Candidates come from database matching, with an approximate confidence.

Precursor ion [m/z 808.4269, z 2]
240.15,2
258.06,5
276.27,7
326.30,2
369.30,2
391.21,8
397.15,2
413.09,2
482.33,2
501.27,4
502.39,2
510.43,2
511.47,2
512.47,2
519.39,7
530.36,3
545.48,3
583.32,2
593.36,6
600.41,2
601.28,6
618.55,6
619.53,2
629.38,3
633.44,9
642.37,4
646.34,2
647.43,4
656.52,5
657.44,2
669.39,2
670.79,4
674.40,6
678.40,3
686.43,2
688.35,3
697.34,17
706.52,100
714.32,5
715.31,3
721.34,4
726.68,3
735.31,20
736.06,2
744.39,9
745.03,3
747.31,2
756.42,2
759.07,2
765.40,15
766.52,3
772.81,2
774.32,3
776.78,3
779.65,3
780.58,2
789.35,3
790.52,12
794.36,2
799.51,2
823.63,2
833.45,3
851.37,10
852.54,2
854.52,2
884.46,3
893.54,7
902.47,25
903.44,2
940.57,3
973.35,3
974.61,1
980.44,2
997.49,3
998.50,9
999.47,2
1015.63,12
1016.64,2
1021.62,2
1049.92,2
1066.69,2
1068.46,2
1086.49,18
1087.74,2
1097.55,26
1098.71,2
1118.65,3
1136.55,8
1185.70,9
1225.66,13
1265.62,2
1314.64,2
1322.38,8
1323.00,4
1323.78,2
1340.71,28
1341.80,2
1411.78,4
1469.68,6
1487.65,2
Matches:
#1 GFPEVALHFVKDEK (99%)
Mods: none | Calculated mass: 1614.8406 Da | Bonds covered: 12 of 13 | Residues the ladder does not order: G1-F2
Annotation: 706.52: y12²⁺, 1340.71: b12, 1097.55: b10, 902.47: y7, 735.31: b13²⁺, 1086.49: y9, 697.34: y12-H2O²⁺ or b7-NH3, 765.40: y6, 1225.66: b11, 1015.63: y8, 851.37: b8, 998.50: b9, 1185.70: y10, 391.21: y3, 276.27: y2, 519.39: y4, 593.36: y10²⁺, 1469.68: b13, 714.32: b7, 258.06: y2-H2O, 1411.78: y12, 501.27: y4-H2O, 884.46: y7-H2O, 997.49: y8-H2O, 833.45: b8-H2O, 530.36: b5, 766.52: y6 M+1, 715.31: b7 M+1, 799.51: prec-H2O²⁺, 1098.71: b10 M+1, 686.43: a7, 1314.64: y11, 980.44: b9-H2O, 903.44: y7 M+1, 1341.80: b12 M+1, 1016.64: y8 M+1, 852.54: b8 M+1, 999.47: b9 M+1

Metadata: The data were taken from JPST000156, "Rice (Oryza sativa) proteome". Organism: Oryza sativa. Conditions of this sample: material: undifferentiated cultured cells; extract: tryptic digest. Digestion: trypsin. The instrument in this experiment was LTQ Orbitrap. Expect fragment mass errors of up to 0.5 m/z.